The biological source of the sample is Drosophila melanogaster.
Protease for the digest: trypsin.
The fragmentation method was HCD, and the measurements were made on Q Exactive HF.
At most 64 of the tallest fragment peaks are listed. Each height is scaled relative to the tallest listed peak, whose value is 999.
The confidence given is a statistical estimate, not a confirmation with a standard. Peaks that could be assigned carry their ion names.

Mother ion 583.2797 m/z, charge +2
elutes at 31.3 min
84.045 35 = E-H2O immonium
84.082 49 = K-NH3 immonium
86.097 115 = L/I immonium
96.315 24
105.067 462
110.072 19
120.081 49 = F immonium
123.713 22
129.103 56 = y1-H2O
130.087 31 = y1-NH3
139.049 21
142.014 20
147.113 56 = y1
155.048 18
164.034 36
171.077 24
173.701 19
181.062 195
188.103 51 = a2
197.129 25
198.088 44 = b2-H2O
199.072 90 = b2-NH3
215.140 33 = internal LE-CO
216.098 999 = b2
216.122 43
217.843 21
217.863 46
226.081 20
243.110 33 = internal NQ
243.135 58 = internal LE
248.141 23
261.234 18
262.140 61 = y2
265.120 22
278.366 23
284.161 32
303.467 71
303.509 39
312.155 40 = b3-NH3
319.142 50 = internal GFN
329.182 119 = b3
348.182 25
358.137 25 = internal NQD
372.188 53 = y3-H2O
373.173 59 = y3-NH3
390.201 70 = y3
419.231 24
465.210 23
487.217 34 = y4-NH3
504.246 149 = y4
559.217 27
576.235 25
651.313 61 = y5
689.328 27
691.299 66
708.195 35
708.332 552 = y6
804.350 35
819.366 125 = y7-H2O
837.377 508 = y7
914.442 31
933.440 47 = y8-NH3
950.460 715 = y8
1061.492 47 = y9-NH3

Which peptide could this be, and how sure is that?
SQLEGFNQDK
Confidence: confident, 99%

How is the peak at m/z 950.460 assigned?
At m/z 950.460 the ion is y8, which denotes the last 8 residues (LEGFNQDK), charge 1+.

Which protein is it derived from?
MIP21378p (D5AEL7), residues 20 to 29; it is shared, with other genes numbering 1.